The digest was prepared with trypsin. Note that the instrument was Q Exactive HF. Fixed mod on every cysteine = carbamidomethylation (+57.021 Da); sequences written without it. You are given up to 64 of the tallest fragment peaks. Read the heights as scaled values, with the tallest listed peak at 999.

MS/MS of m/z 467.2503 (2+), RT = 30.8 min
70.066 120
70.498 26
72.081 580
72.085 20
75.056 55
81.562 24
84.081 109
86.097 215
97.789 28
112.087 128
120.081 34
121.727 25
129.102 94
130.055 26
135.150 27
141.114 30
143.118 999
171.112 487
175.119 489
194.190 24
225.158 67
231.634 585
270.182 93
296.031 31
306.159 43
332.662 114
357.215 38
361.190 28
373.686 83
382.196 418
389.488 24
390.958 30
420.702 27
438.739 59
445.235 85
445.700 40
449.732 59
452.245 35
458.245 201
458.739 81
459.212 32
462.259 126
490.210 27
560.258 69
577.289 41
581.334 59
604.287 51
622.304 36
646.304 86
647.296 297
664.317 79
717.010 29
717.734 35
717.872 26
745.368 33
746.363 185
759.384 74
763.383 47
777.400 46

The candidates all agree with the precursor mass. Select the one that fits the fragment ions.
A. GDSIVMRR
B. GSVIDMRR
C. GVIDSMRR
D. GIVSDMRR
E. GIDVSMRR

The peptide is GIVSDMRR (D). Matched fragment ions of the b and y series: 4 for A, 6 for B, 8 for C, 12 for D and 7 for E.

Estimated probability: 99%
Labelled peaks: 175.12 [y1+ +R] | 462.26 [y3+ +MR] | 577.29 [y4+ +D] | 664.32 [y5+ +S] | 332.66 [y5++] | 763.38 [y6+ +V] | 382.20 [y6++] | 438.74 [y7++ +I] | 171.11 [b2+ +GI] | 270.18 [b3+ +V] | 357.22 [b4+ +S] | 759.38 [b7+ +DMR] | 445.24 [y3-NH3+] | 560.26 [y4-NH3+] | 646.30 [y5-H2O+] | 647.30 [y5-NH3+] | 745.37 [y6-H2O+] | 746.36 [y6-NH3+] | 373.69 [y6-NH3++] | 143.12 [a2+] | 458.25 [precursor-H2O++] | 458.74 [precursor-NH3++] | 490.21 [internal SDMR] | 72.08 [imm(V)] | 86.10 [imm(L/I)] | 112.09 [imm(R-NH3)]